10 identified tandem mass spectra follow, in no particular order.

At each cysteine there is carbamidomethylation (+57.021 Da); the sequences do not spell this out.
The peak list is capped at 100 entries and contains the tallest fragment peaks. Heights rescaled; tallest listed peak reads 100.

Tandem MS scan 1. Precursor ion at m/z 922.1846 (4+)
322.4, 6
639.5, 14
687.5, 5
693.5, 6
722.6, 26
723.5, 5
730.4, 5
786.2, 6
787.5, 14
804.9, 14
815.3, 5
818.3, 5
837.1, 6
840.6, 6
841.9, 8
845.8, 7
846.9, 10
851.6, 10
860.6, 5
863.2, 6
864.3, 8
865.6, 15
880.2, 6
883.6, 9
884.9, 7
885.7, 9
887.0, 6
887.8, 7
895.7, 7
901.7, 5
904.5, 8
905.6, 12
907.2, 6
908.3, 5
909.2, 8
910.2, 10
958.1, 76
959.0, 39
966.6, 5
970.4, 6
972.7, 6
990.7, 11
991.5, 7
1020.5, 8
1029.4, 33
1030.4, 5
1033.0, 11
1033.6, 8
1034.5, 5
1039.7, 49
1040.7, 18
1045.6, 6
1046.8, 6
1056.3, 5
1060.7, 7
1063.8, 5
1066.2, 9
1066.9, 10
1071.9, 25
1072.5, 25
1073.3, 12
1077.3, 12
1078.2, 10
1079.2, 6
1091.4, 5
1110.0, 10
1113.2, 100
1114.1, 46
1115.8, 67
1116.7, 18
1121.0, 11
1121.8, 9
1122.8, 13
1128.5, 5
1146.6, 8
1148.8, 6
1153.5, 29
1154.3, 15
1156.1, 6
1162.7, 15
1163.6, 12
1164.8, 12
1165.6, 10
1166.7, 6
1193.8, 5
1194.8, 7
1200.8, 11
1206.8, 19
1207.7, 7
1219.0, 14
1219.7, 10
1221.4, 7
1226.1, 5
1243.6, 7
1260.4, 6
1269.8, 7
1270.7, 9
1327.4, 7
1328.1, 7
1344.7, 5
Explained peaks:
- 958.1: y17++
- 1039.7: y18++ +Y
- 1113.2: y19++ +F
- 1162.7: y20++ +V
- 1270.7: y22++ +ES
- 1029.4: y27+++
- 1115.8: y29+++ +MQ
- 1033.6: b9+
- 1146.6: b10+ +I
- 1344.7: b12-H2O+
- 1219.7: b22-H2O++
- 1071.9: b19++ or y28+++
- 1153.5: y30+++ or y20-H2O++
- 1034.5: b9+ 13C
Rank 1: DLLMQDFAVIESVFYPSEGSNLTPAHHYSDFR
Confidence in the match: high
Modified residues: none
Elemental formula: C167H241N41O52S
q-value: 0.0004

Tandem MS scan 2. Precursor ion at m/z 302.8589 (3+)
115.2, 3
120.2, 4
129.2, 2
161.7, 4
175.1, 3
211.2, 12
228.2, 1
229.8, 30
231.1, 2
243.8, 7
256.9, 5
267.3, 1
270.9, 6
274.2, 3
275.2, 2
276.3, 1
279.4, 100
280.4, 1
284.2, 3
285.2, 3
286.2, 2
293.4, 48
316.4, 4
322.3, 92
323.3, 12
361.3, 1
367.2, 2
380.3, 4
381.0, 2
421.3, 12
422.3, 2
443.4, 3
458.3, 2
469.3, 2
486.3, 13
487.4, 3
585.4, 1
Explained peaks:
- 175.1: y1+ +R
- 322.3: y2+ +F
- 161.7: y2++
- 421.3: y3+ +V
- 211.2: y3++
- 316.4: y5++ +PL
- 380.3: y6++ +K
- 486.3: b4+
- 243.8: b4++
- 293.4: b5++ +V
- 422.3: y3+ 13C
- 487.4: b4+ 13C
Rank 1: FKPLVFR
Confidence in the match: fairly high
Modified residues: none
Elemental formula: C46H71N11O8
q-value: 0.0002

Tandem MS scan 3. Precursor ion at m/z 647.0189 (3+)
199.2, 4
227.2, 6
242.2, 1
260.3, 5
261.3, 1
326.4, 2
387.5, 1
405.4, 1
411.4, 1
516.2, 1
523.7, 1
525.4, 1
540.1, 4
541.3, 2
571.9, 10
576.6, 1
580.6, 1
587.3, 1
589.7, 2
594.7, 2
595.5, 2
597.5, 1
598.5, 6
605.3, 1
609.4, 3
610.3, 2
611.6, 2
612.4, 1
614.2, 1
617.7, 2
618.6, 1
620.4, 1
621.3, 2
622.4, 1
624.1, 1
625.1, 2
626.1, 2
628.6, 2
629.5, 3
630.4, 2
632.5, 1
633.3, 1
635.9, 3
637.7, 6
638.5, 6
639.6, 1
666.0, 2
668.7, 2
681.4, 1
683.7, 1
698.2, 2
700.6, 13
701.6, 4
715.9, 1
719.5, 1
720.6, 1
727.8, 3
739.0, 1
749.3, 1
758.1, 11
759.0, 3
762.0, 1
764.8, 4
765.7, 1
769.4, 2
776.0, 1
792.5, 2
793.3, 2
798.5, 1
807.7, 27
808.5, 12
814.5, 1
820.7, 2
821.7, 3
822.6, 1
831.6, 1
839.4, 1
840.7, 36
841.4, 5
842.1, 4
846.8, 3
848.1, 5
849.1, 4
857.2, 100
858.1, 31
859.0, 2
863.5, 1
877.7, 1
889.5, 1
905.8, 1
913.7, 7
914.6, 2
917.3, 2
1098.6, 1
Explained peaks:
- 260.3: y2+ +IK
- 700.6: y11++
- 758.1: y12++ +D
- 807.7: y13++ +V
- 857.2: y14++ +V
- 571.9: y14+++
- 913.7: y15++ +L
- 227.2: b2+ +LL
- 326.4: b3+ +V
- 840.7: b14++
- 848.1: y14-H2O++
- 199.2: a2+
Rank 1: LLVVDPETDKYYKDIK
Confidence in the match: high
Modified residues: none
Elemental formula: C90H143N19O28
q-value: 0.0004

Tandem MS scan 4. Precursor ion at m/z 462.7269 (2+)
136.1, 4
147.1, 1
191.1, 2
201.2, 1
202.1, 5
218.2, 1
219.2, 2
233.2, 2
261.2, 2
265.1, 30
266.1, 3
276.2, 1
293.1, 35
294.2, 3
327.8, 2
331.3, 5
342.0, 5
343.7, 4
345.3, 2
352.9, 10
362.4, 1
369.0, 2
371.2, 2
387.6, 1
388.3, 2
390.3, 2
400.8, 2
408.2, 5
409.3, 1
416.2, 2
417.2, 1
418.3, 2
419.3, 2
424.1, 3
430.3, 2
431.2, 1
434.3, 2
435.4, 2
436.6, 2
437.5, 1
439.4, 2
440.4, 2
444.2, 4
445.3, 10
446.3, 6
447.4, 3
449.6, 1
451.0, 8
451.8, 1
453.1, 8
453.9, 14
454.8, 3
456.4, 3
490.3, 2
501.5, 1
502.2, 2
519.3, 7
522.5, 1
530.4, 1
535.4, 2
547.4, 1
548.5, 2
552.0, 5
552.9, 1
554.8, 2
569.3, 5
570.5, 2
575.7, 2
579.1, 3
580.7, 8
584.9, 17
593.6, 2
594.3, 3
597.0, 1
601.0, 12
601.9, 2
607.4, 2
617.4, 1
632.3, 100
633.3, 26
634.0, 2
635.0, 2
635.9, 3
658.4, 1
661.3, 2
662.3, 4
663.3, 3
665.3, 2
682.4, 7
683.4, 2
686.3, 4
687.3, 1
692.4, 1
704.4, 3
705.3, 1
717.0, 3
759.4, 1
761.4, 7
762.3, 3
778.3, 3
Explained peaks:
- 331.3: y3+ +LAK
- 632.3: y5+ +WD
- 761.4: y6+ +E
- 293.1: b2+ +YE
- 594.3: b4+ +WD
- 778.3: b6+ +LA
- 265.1: a2+
- 453.9: precursor-H2O++
- 633.3: y5+ 13C
- 762.3: y6+ 13C
Rank 1: YEWDLAK
Confidence in the match: high
Modified residues: none
Elemental formula: C44H61N9O13
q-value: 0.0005

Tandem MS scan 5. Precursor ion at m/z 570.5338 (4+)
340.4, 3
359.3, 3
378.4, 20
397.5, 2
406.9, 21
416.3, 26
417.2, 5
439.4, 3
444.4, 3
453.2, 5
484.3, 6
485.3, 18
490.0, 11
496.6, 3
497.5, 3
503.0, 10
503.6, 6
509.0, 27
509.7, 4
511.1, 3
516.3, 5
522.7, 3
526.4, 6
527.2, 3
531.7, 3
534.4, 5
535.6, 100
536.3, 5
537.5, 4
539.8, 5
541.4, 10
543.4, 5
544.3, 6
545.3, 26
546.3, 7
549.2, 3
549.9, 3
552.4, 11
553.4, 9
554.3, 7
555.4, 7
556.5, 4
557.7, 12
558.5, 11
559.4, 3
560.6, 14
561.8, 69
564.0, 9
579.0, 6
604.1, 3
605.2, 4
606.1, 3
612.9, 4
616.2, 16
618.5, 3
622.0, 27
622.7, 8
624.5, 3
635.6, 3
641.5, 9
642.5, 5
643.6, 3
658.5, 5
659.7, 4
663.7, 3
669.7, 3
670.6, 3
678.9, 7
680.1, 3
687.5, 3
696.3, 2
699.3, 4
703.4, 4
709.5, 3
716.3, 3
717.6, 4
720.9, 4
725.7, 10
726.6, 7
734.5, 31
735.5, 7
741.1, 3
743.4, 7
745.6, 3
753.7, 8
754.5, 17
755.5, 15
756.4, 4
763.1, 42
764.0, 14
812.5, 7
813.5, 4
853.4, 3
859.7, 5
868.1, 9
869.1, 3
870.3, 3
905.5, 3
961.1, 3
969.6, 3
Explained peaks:
- 359.3: y3+ +IAR
- 416.3: y4+ +G
- 545.3: y5+ +E
- 378.4: y7++ +PI
- 812.5: y8+ +G
- 406.9: y8++
- 561.8: b9++
- 734.5: b12++ +CGQ
- 763.1: b13++ +G
- 541.4: y15+++ or b14+++
- 868.1: b15++ or y16-H2O++
- 417.2: y4+ 13C
- 546.3: y5+ 13C
- 813.5: y8+ 13C
Rank 1: QFHNMHTLICGQGPIEGIAR
Confidence in the match: high
Modified residues: only the fixed ones
Elemental formula: C98H155N31O28S2
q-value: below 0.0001

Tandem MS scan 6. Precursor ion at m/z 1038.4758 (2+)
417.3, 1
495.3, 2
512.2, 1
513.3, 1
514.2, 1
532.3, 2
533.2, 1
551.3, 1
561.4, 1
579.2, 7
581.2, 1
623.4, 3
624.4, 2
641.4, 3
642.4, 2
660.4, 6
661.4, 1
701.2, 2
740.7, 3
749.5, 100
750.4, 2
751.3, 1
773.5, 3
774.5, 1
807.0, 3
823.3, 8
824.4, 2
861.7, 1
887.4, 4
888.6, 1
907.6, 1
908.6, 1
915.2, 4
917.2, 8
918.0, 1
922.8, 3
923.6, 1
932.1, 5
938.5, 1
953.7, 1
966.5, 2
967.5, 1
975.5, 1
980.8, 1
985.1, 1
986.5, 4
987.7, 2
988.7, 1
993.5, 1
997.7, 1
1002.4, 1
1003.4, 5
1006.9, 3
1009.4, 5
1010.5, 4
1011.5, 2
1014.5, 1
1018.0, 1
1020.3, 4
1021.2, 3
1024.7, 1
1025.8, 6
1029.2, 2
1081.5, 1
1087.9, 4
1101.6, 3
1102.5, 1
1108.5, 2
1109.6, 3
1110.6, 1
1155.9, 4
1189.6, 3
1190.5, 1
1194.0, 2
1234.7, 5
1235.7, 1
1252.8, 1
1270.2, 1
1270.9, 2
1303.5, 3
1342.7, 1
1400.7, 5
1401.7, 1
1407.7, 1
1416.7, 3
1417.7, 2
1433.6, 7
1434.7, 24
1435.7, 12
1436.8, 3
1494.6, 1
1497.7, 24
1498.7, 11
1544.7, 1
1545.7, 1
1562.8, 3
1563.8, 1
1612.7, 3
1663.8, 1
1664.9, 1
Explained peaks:
- 532.3: y4+
- 660.4: y6+ +GA
- 773.5: y7+ +L
- 887.4: y8+ +N
- 986.5: y9+ +V
- 1101.6: y10+ +D
- 1400.7: y13+ +PSD
- 1497.7: y14+ +P
- 749.5: y14++
- 1612.7: y15+ +D
- 807.0: y15++
- 917.2: y17++ +GY
- 579.2: b5+
- 1189.6: b11+
- 1416.7: b13+ +NL
- 661.4: y6+ 13C
- 774.5: y7+ 13C
- 888.6: y8+ 13C
- 1102.5: y10+ 13C
- 1190.5: b11+ 13C
- 1401.7: y13+ 13C
- 1417.7: b13+ 13C
- 1498.7: y14+ 13C
Rank 1: GWGYDPPSDDVNLGADIER
Confidence in the match: fairly high
Modified residues: none
Elemental formula: C90H130N24O33
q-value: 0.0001

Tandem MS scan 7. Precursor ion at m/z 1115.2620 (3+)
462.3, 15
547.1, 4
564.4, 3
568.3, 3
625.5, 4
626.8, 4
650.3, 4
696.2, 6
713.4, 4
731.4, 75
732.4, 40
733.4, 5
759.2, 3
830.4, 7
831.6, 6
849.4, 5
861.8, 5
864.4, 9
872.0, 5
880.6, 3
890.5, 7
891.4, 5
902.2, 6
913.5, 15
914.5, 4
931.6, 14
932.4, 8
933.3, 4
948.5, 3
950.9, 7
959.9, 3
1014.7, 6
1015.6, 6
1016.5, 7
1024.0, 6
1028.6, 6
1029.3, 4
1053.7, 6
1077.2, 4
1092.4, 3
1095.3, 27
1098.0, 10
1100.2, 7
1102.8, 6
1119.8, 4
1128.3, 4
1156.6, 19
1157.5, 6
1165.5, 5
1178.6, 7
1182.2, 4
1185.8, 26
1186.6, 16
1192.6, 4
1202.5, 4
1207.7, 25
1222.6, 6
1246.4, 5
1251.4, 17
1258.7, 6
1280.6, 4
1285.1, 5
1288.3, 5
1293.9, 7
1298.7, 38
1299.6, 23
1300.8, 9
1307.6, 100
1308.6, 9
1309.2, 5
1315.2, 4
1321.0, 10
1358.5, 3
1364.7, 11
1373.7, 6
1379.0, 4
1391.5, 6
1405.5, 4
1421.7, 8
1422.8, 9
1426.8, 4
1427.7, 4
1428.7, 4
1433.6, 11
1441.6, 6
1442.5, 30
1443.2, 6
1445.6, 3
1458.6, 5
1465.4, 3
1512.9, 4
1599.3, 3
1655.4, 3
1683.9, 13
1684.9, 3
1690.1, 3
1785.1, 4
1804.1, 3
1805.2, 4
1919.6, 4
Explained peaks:
- 462.3: y4+
- 731.4: y7+ +PAT
- 1298.7: y14+
- 1426.8: y15+ +Q
- 864.4: y19++
- 830.4: b9+
- 931.6: b10+ +T
- 1028.6: b11+ +P
- 1156.6: b12+ +Q
- 1421.7: b15+ +PPA
- 880.6: b19++
- 1307.6: b29++
- 1599.3: b35++
- 713.4: y7-H2O+
- 913.5: y20++ or b10-H2O+
- 732.4: y7+ 13C
- 932.4: b10+ 13C
- 1157.5: b12+ 13C
- 1299.6: y14+ 13C
- 1427.7: y15+ 13C
Rank 1: AATPPPPPTTPQPPAPVAASAQPVSGGGIPATPFAK
Confidence in the match: fairly high
Modified residues: none
Elemental formula: C153H239N39O45
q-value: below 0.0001

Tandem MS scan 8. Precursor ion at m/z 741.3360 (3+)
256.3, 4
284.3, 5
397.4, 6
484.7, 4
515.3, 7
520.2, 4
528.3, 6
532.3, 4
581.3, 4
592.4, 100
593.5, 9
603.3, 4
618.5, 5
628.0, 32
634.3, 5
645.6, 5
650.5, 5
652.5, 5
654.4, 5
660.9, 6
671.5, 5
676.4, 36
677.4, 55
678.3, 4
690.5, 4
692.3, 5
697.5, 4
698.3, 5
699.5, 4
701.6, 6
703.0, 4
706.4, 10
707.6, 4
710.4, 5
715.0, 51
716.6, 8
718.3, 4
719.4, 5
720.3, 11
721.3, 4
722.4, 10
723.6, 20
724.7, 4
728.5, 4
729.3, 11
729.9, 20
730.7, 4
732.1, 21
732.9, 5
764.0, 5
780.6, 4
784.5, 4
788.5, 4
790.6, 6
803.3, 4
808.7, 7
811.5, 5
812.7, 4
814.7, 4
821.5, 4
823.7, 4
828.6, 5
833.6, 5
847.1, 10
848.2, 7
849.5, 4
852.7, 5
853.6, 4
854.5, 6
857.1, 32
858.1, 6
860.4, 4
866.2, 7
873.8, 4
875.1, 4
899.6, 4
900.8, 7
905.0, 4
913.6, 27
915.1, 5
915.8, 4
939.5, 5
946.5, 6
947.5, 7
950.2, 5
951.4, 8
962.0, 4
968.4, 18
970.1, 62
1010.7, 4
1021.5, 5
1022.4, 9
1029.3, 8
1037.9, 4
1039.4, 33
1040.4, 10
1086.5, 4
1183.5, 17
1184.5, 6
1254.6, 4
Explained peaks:
- 654.4: y5+
- 1029.3: y8+ +PYD
- 1086.5: y9+ +G
- 1183.5: y10+ +P
- 592.4: y10++
- 1254.6: y11+ +A
- 628.0: y11++
- 821.5: b7+
- 968.4: b8+ +F
- 1039.4: b9+ +A
- 857.1: y15-H2O++
- 1022.4: b9-NH3+
- 706.4: a6+
- 1040.4: b9+ 13C
- 1184.5: y10+ 13C
Rank 1: QSLYNQSFAPGPYDNFSMR
Confidence in the match: high
Modified residues: none
Elemental formula: C99H140N26O31S
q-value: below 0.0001

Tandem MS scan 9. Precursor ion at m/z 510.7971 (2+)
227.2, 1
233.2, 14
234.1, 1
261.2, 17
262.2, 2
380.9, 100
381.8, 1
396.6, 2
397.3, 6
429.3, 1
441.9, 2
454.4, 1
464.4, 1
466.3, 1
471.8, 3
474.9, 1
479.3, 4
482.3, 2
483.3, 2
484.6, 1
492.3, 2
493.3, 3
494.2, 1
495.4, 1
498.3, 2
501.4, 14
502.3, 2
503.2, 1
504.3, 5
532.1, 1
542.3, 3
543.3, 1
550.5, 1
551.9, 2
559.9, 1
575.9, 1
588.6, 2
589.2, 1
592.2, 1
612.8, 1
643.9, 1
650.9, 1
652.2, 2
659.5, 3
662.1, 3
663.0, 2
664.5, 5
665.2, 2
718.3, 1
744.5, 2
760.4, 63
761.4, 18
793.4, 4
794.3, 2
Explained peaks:
- 479.3: y5+
- 760.4: y8+ +PAL
- 380.9: y8++
- 261.2: b2+ +LF
- 542.3: b5+ +PAL
- 233.2: a2+
- 501.4: precursor-H2O++
- 543.3: b5+ 13C
- 761.4: y8+ 13C
Rank 1: LFPALGFGAK
Confidence in the match: high
Modified residues: none
Elemental formula: C51H77N11O11
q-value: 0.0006

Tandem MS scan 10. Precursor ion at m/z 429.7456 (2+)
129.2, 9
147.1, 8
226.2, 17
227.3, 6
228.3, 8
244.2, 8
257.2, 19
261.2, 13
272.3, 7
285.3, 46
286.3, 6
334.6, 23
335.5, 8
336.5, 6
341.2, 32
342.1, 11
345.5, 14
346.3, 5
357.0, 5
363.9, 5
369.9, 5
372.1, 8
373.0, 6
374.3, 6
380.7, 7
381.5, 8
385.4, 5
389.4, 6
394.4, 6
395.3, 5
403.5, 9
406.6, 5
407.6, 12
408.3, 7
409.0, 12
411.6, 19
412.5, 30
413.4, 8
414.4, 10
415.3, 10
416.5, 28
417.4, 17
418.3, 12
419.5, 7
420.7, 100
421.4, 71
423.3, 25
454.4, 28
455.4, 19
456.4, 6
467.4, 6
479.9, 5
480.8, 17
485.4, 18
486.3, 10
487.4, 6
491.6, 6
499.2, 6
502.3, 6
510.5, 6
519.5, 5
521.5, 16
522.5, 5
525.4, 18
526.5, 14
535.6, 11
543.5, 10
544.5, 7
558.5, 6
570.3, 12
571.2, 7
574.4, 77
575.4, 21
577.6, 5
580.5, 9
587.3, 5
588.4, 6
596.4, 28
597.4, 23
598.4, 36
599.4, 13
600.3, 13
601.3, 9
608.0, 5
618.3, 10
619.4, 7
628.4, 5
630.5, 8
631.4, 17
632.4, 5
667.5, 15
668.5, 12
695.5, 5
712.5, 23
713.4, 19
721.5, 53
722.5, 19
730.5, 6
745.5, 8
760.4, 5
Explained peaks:
- 147.1: y1+ +K
- 261.2: y2+ +N
- 374.3: y3+ +L
- 574.4: y5+ +SL
- 721.5: y6+ +F
- 285.3: b2+ +HF
- 598.4: b5+ +SLL
- 712.5: b6+ +N
- 129.2: y1-H2O+
- 467.4: b4-H2O+
- 580.5: b5-H2O+
- 695.5: b6-NH3+
- 257.2: a2+
- 420.7: precursor-H2O++
- 575.4: y5+ 13C
- 599.4: b5+ 13C
- 722.5: y6+ 13C
Rank 1: HFSLLNK
Confidence in the match: high
Modified residues: none
Elemental formula: C40H63N11O10
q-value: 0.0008

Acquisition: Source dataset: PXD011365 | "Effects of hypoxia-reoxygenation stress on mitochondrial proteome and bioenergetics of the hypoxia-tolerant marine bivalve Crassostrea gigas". This one is from Magallana gigas. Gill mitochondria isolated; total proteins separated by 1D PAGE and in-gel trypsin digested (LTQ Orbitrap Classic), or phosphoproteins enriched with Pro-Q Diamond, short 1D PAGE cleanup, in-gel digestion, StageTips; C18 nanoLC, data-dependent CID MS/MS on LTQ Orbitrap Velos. Cleaved with trypsin. Low-resolution MS/MS; allow 0.5 m/z on fragment masses.